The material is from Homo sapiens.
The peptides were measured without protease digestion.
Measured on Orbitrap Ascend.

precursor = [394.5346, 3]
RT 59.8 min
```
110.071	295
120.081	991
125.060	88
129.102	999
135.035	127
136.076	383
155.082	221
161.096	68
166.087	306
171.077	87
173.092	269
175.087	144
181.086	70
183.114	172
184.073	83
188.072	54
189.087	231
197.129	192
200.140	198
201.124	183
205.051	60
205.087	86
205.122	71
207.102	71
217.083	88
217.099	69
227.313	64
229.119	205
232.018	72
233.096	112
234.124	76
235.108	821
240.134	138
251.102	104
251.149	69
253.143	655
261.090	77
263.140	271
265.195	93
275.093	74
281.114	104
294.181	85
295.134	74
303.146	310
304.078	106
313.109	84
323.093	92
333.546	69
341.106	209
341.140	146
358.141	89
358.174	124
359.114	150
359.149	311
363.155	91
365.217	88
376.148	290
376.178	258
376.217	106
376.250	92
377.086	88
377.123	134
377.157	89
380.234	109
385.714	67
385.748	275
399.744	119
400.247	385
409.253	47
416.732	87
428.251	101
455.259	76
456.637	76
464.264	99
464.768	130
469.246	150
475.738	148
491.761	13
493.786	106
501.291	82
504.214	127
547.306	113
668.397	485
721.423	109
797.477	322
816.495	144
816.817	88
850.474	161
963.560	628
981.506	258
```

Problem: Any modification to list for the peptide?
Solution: None.

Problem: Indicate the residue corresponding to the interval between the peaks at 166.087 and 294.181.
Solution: gap=128.094; residue=lysine (K); residue mass=128.095

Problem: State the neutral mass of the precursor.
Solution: Neutral mass: 1180.582 Da; formula: (m/z − 1.00728) × 3.

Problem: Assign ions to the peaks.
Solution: 166.09 = y1 +F, 294.18 = y2 +K, 365.22 = y3 +A, 183.11 = y3^2+, 721.42 = y6 +KDL, 850.47 = y7 +E, 981.51 = y8 +M, 295.13 = b5^2+, 416.73 = y7-18^2+, 173.09 = a2, 120.08 = Imm-F

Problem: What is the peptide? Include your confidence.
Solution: AEMEKDLAKF, 0.99

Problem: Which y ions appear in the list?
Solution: y1, y2, y3, y6, y7 and y8.

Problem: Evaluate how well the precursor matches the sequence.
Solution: The calculated m/z equals 394.5339; accordingly, the error equals +1.8 ppm.